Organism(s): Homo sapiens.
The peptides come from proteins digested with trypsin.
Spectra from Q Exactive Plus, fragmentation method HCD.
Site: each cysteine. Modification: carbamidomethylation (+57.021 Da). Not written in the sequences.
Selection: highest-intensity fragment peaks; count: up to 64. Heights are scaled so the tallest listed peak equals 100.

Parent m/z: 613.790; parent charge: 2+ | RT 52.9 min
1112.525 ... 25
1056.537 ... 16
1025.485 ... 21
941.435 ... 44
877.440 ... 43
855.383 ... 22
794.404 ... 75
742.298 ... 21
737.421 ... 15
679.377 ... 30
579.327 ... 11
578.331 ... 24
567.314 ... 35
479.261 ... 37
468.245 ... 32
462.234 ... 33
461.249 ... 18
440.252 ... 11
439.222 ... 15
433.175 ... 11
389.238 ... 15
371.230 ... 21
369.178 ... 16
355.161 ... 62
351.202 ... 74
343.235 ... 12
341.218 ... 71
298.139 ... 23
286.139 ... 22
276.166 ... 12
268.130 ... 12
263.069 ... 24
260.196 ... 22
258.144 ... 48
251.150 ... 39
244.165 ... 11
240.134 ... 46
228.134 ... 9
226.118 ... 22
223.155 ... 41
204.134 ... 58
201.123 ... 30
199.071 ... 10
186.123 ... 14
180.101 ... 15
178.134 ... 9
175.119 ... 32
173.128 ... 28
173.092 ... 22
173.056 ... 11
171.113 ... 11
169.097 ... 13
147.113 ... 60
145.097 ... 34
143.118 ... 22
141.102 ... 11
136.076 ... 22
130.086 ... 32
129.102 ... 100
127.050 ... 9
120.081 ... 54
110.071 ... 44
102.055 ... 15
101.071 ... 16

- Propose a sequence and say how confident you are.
  N[+0.9840]GIM[+15.9949]DTVQFGK
Match probability: 0.90

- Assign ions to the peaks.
  101.071 imm Q; 120.081 imm F; 129.102 y1-H2O; 130.086 y1-NH3; 147.113 y1; 173.056 b2; 186.123 y2-H2O; 204.134 y2; 258.144 a3; 268.130 b3-H2O; 286.139 b3; 351.202 y3; 369.178 b4-CH4SO; 433.175 b4; 461.249 y4-H2O; 462.234 y4-NH3; 479.261 y4; 578.331 y5; 679.377 y6; 794.404 y7; 877.440 y8-CH4SO; 941.435 y8